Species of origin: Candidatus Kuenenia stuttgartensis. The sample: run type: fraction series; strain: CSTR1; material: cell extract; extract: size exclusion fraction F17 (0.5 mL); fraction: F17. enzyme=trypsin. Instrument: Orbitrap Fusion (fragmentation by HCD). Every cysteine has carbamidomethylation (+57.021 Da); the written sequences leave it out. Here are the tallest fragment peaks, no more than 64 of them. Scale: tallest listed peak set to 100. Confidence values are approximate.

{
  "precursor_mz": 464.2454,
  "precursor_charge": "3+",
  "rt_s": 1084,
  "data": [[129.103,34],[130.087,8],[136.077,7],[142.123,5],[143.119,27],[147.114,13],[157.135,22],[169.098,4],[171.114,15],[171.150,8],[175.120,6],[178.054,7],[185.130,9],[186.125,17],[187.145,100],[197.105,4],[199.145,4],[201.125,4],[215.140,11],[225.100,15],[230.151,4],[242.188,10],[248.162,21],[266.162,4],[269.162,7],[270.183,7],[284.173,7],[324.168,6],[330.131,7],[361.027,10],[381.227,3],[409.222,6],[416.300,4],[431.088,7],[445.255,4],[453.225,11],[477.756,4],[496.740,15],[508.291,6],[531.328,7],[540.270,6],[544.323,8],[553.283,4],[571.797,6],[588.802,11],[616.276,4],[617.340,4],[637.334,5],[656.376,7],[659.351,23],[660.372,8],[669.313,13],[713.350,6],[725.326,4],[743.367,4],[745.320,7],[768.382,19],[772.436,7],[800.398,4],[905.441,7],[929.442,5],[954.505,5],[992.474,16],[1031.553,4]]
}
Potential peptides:
#1 TIAISHVEYETK | very strong, 99%
Mods: none
Molecular formula: C62H99N15O21
Mass error: +0.3 ppm
Matched intensity: 56%
Termini: one end was not made by the enzyme
Explained peaks: a2 187.145, y1-18 129.103, internal IA-28 157.135, y2 248.162, y6 768.382, y8 992.474, y8^2 496.740, internal SH 225.100, y1 147.114, y5 669.313, y7^2 453.225, b2 215.140, y10^2 588.802, internal IA 185.130, y1-17 130.087, imm. Y 136.077, y7 905.441, internal AISH 409.222, y4 540.270, internal SHV 324.168, y2-18 230.151, y9^2 553.283, internal IS 201.125, internal SH-28 197.105